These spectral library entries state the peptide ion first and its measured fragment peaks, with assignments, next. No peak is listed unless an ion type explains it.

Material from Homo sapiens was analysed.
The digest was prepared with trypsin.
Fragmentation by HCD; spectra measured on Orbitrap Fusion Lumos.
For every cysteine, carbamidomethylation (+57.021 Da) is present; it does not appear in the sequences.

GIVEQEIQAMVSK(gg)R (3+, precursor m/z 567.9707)
143.117/10000 (a2)
171.112/3567 (b2)
175.119/2800 (y1)
201.123/1323 (internal VE-CO)
229.118/2195 (internal VE)
240.098/1976 (internal EQ-H2O)
258.109/2263 (internal EQ)
270.181/1606 (b3)
302.182/845 (y4(2+))
357.178/804 (internal VEQ)
369.141/2047 (internal EQE-H2O)
371.190/1141 (internal QEI)
387.151/986 (internal EQE)
417.257/948 (y2)
486.222/1904 (internal VEQE)
504.290/8296 (y3)
603.358/8940 (y4)
643.339/1902 (y10-H2O(2+))
643.836/2803 (y10-NH3(2+))
652.340/912 (y10(2+))
656.331/801 (b6)
717.366/1034 (y5-NH3)
734.399/7549 (y5)
805.437/9658 (y6)
916.469/1172 (y7-NH3)
933.494/8979 (y7)
968.503/953 (b9)
1046.575/3477 (y8)
1175.622/1937 (y9)
How sure: secure, 99%